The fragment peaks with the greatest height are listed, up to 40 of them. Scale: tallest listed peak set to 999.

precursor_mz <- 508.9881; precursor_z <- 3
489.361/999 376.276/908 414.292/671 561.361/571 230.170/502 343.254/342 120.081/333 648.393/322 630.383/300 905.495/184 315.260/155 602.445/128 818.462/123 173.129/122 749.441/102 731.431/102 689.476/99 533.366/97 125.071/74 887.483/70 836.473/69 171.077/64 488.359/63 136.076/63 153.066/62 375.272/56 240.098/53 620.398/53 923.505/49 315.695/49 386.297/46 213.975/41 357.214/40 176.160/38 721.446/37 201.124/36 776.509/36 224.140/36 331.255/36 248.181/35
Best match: [+229.1629]-IAFSTSSLLK[+229.1629]
Assignment confidence: 0.99
Calculated mass: 1523.9329 Da | Precursor error: +6.3 ppm | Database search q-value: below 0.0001 | Neutral mass: 1523.942 Da | Order not shown by the fragments: none
Explained peaks:
376.276 → y1 +K[+229.1629]
489.361 → y2 +L
602.445 → y3 +L
689.476 → y4 +S
776.509 → y5 +S
343.254 → b1 +[+229.1629]-I
414.292 → b2 +A
561.361 → b3 +F
648.393 → b4 +S
749.441 → b5 +T
836.473 → b6 +S
923.505 → b7 +S
630.383 → b4-H2O
731.431 → b5-H2O
818.462 → b6-H2O
905.495 → b7-H2O
315.260 → a1
386.297 → a2
533.366 → a3
620.398 → a4
721.446 → a5
173.129 → internal-SL-CO
201.124 → internal-SL
120.081 → imm(F)
230.170 → cleaved tag

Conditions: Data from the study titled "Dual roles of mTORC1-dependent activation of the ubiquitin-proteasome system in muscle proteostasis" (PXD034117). The sample comes from Mus musculus. Recorded for this sample: material: skeletal muscle. For digestion, trypsin was used. Acquisition was done on Q Exactive HF.